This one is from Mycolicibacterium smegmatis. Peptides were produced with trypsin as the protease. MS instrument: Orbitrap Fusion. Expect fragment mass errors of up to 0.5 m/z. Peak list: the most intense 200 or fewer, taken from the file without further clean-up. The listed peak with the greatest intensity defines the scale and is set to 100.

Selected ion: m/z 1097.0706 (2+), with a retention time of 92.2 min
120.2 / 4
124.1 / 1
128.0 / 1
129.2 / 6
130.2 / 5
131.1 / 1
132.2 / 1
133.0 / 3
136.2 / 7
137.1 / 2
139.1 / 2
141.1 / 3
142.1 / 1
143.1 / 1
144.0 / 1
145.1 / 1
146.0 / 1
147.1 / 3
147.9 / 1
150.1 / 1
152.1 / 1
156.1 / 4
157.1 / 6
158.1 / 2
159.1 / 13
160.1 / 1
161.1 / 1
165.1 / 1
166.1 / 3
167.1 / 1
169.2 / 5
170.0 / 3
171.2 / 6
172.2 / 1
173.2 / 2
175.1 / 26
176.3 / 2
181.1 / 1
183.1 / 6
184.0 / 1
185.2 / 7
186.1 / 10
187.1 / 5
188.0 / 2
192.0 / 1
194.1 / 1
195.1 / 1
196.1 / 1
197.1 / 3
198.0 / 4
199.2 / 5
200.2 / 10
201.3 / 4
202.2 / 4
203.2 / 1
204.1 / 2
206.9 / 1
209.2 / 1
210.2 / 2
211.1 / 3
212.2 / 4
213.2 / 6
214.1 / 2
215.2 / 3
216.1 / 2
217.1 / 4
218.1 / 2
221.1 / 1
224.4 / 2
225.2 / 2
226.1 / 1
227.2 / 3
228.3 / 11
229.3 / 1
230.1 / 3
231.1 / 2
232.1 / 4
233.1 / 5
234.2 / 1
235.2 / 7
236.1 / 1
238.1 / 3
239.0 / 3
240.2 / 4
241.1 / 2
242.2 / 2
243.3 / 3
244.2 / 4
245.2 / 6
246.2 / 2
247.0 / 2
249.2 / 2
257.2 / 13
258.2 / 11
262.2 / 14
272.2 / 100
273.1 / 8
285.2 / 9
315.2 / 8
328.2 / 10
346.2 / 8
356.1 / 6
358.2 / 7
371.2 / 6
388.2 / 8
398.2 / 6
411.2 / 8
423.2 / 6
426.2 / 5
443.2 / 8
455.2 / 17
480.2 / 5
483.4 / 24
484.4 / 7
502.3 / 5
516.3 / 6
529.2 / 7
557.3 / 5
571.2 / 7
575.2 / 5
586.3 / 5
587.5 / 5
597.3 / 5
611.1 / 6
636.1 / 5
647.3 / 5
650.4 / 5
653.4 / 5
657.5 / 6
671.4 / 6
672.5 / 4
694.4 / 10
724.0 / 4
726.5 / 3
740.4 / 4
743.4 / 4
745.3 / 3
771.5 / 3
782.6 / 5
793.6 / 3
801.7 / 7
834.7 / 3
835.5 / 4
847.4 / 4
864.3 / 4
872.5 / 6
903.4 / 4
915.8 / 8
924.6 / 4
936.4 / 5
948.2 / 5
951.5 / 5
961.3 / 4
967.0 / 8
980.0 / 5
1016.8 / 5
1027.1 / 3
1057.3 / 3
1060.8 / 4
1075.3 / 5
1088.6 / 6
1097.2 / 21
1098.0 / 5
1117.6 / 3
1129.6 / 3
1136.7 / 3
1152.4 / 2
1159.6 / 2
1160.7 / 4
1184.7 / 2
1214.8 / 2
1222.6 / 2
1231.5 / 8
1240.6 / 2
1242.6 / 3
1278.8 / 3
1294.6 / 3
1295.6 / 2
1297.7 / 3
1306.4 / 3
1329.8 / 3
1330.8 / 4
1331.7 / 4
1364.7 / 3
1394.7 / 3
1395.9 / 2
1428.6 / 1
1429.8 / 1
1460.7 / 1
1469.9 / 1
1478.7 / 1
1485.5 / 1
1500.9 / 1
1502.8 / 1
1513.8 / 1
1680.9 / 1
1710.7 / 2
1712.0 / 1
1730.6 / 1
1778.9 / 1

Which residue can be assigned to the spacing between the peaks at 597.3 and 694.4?
The separation is 97.1, consistent with proline (P) at residue mass 97.1.

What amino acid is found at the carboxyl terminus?
Arginine, symbol R.

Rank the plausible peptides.
TPFHPYSDALLSAVPIPDPR (confident, 98%)

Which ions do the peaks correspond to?
272.2 → y2+
175.1 → y1+
483.4 → b4+
455.2 → a4+
328.2 → b3-H2O+
694.4 → y6+
346.2 → b3+
136.2 → immonium Y
171.2 → a2+
157.1 → y1-H2O+
199.2 → b2+
597.3 → y5+
951.5 → y9+
120.2 → immonium F
1160.7 → y11-NH3+
743.4 → b6+
1329.8 → b12+
1242.6 → b11+
1129.6 → b10+
1159.6 → y11-H2O+

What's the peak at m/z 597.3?
The ion at m/z 597.3 is y5+, corresponding to the last 5 residues (IPDPR), charge 1+.

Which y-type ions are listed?
y1, y2, y5, y6 and y9.

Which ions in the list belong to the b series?
b2, b3, b4, b6, b10, b11 and b12.